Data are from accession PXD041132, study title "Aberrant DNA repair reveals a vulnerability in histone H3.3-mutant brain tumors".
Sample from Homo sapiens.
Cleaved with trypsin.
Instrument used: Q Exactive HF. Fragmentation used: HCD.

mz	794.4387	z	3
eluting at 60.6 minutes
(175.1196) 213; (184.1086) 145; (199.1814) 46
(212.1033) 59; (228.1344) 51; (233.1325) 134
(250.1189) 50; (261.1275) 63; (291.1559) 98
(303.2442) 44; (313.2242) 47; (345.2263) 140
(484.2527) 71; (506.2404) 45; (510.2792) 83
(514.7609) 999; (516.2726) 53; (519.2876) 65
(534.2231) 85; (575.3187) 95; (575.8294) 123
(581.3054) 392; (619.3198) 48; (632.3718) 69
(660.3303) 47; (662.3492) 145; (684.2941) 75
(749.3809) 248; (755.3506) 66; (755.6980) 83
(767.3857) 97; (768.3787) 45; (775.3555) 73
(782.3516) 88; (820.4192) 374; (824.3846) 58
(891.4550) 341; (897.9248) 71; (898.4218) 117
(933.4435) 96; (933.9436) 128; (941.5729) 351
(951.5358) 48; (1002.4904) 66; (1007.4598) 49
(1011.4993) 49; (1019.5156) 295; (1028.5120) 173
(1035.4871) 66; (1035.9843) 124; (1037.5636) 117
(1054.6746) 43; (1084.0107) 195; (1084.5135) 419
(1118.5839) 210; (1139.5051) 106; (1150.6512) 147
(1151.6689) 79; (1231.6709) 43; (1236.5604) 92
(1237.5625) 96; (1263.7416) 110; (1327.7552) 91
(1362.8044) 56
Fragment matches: 175.1196 [y1]; 313.2242 [b2]; 510.2792 [b10-H2O++]; 519.2876 [b10++]; 575.3187 [y4]; 575.8294 [b11++]; 632.3718 [b12++]; 662.3492 [y5]; 749.3809 [y6]; 820.4192 [y7]; 891.4550 [y8]; 1002.4904 [y9-NH3]; 1019.5156 [y9]; 1037.5636 [b10]; 1118.5839 [y10]; 1150.6512 [b11]; 1231.6709 [y11]; 1263.7416 [b12]; 1362.8044 [b13]
Best candidate: K[+56.0262]KPAGPSVSELIVQAASSSK[+56.0262]ER (likely); alternatively KK[+56.0262]PAGPSVSELIVQAASSSK[+56.0262]ER (unlikely); alternatively [+56.0262]-KKPAGPSVSELIVQAASSSK[+56.0262]ER (unlikely)
Protein match: Histone H1.1 (H1-1, Q02539) | Protein's organism: Homo sapiens | Precursor neutral mass: 2380.294 Da